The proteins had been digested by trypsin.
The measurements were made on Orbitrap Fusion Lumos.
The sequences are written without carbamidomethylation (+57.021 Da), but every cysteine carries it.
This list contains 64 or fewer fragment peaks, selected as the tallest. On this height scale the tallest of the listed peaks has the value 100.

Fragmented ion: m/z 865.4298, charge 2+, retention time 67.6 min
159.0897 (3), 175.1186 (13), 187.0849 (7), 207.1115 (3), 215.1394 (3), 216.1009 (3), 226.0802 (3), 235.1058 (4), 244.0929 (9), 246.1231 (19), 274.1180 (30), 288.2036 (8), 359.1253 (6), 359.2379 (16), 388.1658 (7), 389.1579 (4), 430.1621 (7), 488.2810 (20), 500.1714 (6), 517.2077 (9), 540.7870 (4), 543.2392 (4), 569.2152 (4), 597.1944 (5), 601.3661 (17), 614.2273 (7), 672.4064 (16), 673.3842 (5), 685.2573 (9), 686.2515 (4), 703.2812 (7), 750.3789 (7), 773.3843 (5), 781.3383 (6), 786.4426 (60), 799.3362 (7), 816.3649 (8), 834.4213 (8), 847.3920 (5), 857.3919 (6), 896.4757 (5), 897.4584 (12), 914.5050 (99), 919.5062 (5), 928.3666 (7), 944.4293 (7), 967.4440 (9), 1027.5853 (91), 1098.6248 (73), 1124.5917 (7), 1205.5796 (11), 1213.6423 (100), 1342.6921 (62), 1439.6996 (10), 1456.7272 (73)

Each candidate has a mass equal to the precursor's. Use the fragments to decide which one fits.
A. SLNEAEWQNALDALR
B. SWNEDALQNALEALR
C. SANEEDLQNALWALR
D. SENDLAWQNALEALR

Candidate B: SWNEDALQNALEALR. b and y ions that find a matching peak: 3 for A, 19 for B, 3 for C and 10 for D.

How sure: very strong, 99%
Fragment ions: y11 1213.6423, y8 914.5050, y9 1027.5853, y10 1098.6248, y13 1456.7272, y12 1342.6921, y7 786.4426, b2 274.1180, y4 488.2810, a2 246.1231, y5 601.3661, y3 359.2379, y6 672.4064, y1 175.1186, y13-NH3 1439.6996, b6-H2O 685.2573, int(NE) 244.0929, b4 517.2077, y2 288.2036, b7 816.3649, b5-H2O 614.2273, b8 944.4293, b3 388.1658, b6 703.2812, b7-NH3 799.3362, b4-NH3 500.1714, b6-NH3 686.2515, int(NE-H2O) 226.0802, immonium W 159.0897